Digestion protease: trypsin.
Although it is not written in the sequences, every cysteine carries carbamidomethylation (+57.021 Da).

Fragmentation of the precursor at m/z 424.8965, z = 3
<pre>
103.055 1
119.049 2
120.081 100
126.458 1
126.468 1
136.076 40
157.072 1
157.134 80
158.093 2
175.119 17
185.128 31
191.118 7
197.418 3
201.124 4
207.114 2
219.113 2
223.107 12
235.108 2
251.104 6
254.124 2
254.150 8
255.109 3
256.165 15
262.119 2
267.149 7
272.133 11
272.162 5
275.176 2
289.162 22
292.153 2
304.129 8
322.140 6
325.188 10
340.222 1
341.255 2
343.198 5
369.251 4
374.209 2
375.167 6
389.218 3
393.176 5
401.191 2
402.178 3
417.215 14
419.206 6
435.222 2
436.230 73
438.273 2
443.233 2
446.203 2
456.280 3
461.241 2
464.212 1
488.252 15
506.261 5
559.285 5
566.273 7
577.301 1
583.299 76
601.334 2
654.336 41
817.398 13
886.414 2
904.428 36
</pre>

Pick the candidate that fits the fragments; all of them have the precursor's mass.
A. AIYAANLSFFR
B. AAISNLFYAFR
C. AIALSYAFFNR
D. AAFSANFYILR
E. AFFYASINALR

Candidate C. Matched b and y ion counts: 3 for A, 4 for B, 12 for C, 2 for D and 3 for E.

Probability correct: 99%
Peak assignments:
F immonium 120.081
Y immonium 136.076
a2 157.134
y1-NH3 158.093
y1 175.119
b2 185.128
int. AF-CO 191.118
int. LS 201.124
int. YA-CO 207.114
int. AF 219.113
int. SY-CO 223.107
int. YA 235.108
int. SY 251.104
int. ALS-H2O 254.150
b3 256.165
int. FN 262.119
y2-NH3 272.133
int. ALS 272.162
y2 289.162
y4++ 292.153
int. SYA-H2O 304.129
int. SYA 322.140
a4 341.255
b4 369.251
y3-NH3 419.206
int. ALSY 435.222
y3 436.230
b5-H2O 438.273
b5 456.280
y4-NH3 566.273
y4 583.299
y5 654.336
y6 817.398
y7-H2O 886.414
y7 904.428